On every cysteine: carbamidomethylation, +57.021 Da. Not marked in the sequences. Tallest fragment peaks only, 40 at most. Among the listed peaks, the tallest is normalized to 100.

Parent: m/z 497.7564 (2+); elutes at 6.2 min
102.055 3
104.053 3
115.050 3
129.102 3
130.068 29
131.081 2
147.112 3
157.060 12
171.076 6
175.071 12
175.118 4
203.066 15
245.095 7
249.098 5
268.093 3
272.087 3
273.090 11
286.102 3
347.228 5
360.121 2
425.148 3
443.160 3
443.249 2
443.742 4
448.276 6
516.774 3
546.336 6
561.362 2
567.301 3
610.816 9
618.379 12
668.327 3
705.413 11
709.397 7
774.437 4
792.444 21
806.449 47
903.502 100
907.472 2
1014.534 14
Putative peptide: SDSSGLTSLK
Assignment confidence: 99%
Chemical formula: C40H71N11O18
Precursor mass error: +0.4 ppm
Intensity explained: 25%
Backbone bonds with an ion: 8 of 9
Observed mass: 993.498 Da
Ion assignments:
- y1-H2O, 129.102
- y1, 147.112
- a2, 175.071
- b2, 203.066
- b3-H2O, 272.087
- y3, 347.228
- y4, 448.276
- y5, 561.362
- y6, 618.379
- y7, 705.413
- y8-H2O, 774.437
- y8, 792.444
- y9, 907.472

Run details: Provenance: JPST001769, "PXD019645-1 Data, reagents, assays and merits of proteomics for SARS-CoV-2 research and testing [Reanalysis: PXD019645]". Cell line proteomes, likely fractionated for deep coverage and in part stable isotope labelled; LC-MS/MS on Orbitrap Fusion Lumos; reprocessed with MaxQuant. Peptides were produced with trypsin as the protease. Measurements were performed with Orbitrap Fusion Lumos as the instrument.